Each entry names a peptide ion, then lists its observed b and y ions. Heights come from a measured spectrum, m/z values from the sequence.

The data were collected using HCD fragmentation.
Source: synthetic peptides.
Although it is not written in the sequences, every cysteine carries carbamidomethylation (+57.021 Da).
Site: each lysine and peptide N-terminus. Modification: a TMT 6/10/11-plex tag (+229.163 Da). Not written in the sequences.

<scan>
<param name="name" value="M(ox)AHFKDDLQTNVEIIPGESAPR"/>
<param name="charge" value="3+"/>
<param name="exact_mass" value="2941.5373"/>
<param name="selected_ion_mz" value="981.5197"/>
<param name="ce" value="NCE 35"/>
<mz_values>175.119 272.172 377.206 430.241 448.243 585.302 660.345 713.358 780.916 826.442 888.461 939.526 1002.517 1059.059 1068.568 1115.601 1167.637 1179.629 1248.158 1281.680 1283.677 1382.727 1623.870</mz_values>
<intensity_values>180 120 50 210 50 50 230 1000 120 310 120 330 180 100 430 60 150 110 90 170 110 220 140</intensity_values>
<label>"y1" "y2" "b1" "y4" "b2" "b3" "b7 2+" "y7" "b9 2+" "y8" "b11 2+" "y9" "b13 2+" "b14 2+" "y10" "b15 2+" "y11" "y19 2+" "y20 2+" "y12" "y21 2+" "y13" "y15"</label>
</scan>

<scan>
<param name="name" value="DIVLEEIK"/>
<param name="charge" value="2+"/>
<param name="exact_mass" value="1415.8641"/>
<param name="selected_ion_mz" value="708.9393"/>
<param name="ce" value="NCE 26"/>
<mz_values>345.197 376.276 458.281 489.360 557.350 618.402 670.434 747.445 799.476 860.529 928.519 959.597 1041.603 1072.682</mz_values>
<intensity_values>770 910 830 630 990 600 610 700 620 1000 760 760 470 440</intensity_values>
<label>"b1" "y1" "b2" "y2" "b3" "y3" "b4" "y4" "b5" "y5" "b6" "y6" "b7" "y7"</label>
</scan>

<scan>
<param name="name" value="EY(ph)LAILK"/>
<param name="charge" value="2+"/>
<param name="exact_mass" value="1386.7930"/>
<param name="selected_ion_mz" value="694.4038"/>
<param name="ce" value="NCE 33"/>
<mz_values>359.213 376.276 489.360 602.242 602.444 673.481 715.327 786.364 786.565 899.448 1012.532 1029.595</mz_values>
<intensity_values>310 1000 660 190 260 360 240 350 120 390 320 160</intensity_values>
<label>"b1" "y1" "y2" "b2" "y3" "y4" "b3" "b4" "y5" "b5" "b6" "y6"</label>
</scan>

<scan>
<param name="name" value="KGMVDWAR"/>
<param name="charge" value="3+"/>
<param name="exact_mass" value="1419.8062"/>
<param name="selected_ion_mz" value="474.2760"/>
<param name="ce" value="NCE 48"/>
<mz_values>175.119 246.156 294.218 322.728 388.249 432.235 437.783 495.296 547.262 587.428 644.450 646.331 775.490 834.393</mz_values>
<intensity_values>1000 110 40 140 260 720 50 540 50 20 20 30 20 60</intensity_values>
<label>"y1" "y2" "b1 2+" "b2 2+" "b3 2+" "y3" "b4 2+" "b5 2+" "y4" "b1" "b2" "y5" "b3" "y7"</label>
</scan>

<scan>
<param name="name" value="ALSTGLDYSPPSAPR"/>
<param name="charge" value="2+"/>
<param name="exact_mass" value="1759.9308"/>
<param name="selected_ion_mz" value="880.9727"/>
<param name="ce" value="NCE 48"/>
<mz_values>175.119 272.172 301.207 343.209 414.291 430.241 501.323 527.294 602.371 624.346 659.393 711.378 772.477 874.442 887.504 1050.567 1159.574</mz_values>
<intensity_values>280 300 1000 110 420 40 250 80 120 300 290 70 70 240 360 30 20</intensity_values>
<label>"y1" "y2" "b1" "y3" "b2" "y4" "b3" "y5" "b4" "y6" "b5" "y7" "b6" "y8" "b7" "b8" "y11"</label>
</scan>

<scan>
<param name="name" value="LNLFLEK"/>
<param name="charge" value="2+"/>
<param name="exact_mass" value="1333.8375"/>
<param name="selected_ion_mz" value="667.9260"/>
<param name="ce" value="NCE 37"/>
<mz_values>343.254 376.276 457.297 505.318 570.381 618.402 717.450 765.471 830.534 878.555 959.576 992.598</mz_values>
<intensity_values>850 950 1000 590 680 730 700 760 350 410 390 620</intensity_values>
<label>"b1" "y1" "b2" "y2" "b3" "y3" "b4" "y4" "b5" "y5" "b6" "y6"</label>
</scan>

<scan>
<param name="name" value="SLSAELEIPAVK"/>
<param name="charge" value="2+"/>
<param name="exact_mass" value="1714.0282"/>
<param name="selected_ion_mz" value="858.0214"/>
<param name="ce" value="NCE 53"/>
<mz_values>317.202 376.276 430.286 475.344 517.318 546.381 588.355 643.434 717.398 830.482 959.525</mz_values>
<intensity_values>1000 390 470 140 710 70 460 150 820 160 80</intensity_values>
<label>"b1" "y1" "b2" "y2" "b3" "y3" "b4" "y4" "b5" "b6" "b7"</label>
</scan>

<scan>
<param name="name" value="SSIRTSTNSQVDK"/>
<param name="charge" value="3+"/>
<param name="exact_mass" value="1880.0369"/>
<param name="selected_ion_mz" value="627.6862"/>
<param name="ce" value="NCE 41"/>
<mz_values>317.202 337.213 376.276 404.234 431.253 491.303 517.318 538.799 582.315 590.371 646.344 695.878 718.430 753.391 782.928 805.462 919.505 1107.584 1208.632</mz_values>
<intensity_values>70 81 1000 128 35 674 163 116 81 419 291 70 140 453 81 128 81 47 47</intensity_values>
<label>"b1" "b4 2+" "y1" "b2" "b6 2+" "y2" "b3" "b8 2+" "b9 2+" "y3" "b10 2+" "b11 2+" "y4" "b12 2+" "y12 2+" "y5" "y6" "y8" "y9"</label>
</scan>

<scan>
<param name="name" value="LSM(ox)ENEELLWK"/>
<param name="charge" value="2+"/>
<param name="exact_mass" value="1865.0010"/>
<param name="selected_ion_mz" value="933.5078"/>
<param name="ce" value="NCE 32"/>
<mz_values>343.254 376.276 430.286 562.355 577.322 675.439 706.364 788.523 820.407 917.566 949.450 1046.608 1078.492 1160.651 1191.576 1289.694 1304.661 1490.740 1523.761</mz_values>
<intensity_values>720 1000 320 960 50 410 60 240 50 150 60 80 110 120 110 70 120 30 30</intensity_values>
<label>"b1" "y1" "b2" "y2" "b3" "y3" "b4" "y4" "b5" "y5" "b6" "y6" "b7" "y7" "b8" "y8" "b9" "b10" "y10"</label>
</scan>

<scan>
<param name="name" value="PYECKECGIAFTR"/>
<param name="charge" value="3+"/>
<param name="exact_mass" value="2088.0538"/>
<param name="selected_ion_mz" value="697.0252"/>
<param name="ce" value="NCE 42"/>
<mz_values>175.119 276.167 327.223 423.235 490.286 494.272 568.812 607.356 619.329 633.334 655.858 664.378 713.349 735.873 741.860 779.360 798.402 800.395 824.408 833.920 881.926 907.455 953.451 957.978 1470.740</mz_values>
<intensity_values>1000 160 30 130 220 200 160 40 340 150 30 170 150 90 490 80 180 50 240 90 30 30 100 90 20</intensity_values>
<label>"y1" "y2" "b1" "y3" "b2" "y4" "b5 2+" "y5" "b3" "b6 2+" "y9 2+" "y6" "b7 2+" "y10 2+" "b8 2+" "b4" "b9 2+" "y11 2+" "y7" "b10 2+" "y12 2+" "b11 2+" "y8" "b12 2+" "y10"</label>
</scan>

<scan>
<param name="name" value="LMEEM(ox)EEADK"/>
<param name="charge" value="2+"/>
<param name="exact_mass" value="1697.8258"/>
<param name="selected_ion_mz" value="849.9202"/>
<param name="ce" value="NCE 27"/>
<mz_values>343.254 376.276 474.295 491.303 562.340 603.337 691.382 732.380 820.425 879.415 967.460 1008.458 1096.503 1137.500 1208.538 1225.546 1323.565 1356.586</mz_values>
<intensity_values>371 1000 229 114 200 271 143 243 71 57 114 100 100 86 57 129 414 171</intensity_values>
<label>"b1" "y1" "b2" "y2" "y3" "b3" "y4" "b4" "y5" "b5" "y6" "b6" "y7" "b7" "b8" "y8" "b9" "y9"</label>
</scan>

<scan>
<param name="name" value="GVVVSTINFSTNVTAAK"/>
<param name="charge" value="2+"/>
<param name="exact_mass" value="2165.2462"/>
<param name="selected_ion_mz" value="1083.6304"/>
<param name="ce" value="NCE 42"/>
<mz_values>287.192 376.276 386.260 447.313 485.328 518.350 584.397 619.398 671.429 718.466 772.477 832.509 885.561 933.557 999.604 1020.589 1146.672 1167.657 1281.700</mz_values>
<intensity_values>450 930 1000 350 990 240 510 240 290 100 270 70 110 30 150 30 40 30 30</intensity_values>
<label>"b1" "y1" "b2" "y2" "b3" "y3" "b4" "y4" "b5" "y5" "b6" "y6" "b7" "y7" "b8" "y8" "b9" "y9" "y10"</label>
</scan>

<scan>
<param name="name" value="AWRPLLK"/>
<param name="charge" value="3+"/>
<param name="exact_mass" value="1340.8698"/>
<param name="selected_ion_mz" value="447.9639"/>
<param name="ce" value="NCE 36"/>
<mz_values>301.207 322.198 350.252 376.276 427.266 483.808 487.287 489.360 521.342 602.444 699.497</mz_values>
<intensity_values>430 420 50 1000 80 90 320 930 150 280 750</intensity_values>
<label>"b1" "b3 2+" "y4 2+" "y1" "b5 2+" "b6 2+" "b2" "y2" "y6 2+" "y3" "y4"</label>
</scan>

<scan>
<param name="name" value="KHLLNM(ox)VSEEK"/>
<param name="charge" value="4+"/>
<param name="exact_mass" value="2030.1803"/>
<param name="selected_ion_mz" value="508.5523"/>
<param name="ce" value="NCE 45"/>
<mz_values>242.167 279.862 294.218 317.557 355.571 362.747 376.276 404.583 419.289 475.831 505.318 532.853 587.428 606.370 634.361 721.393 724.487 820.461 837.571</mz_values>
<intensity_values>40 30 90 20 130 980 370 20 810 420 310 1000 70 40 200 290 50 20 10</intensity_values>
<label>"b2 3+" "b3 3+" "b1 2+" "b4 3+" "b5 3+" "b2 2+" "y1" "b6 3+" "b3 2+" "b4 2+" "y2" "b5 2+" "b1" "b6 2+" "y3" "y4" "b2" "y5" "b3"</label>
</scan>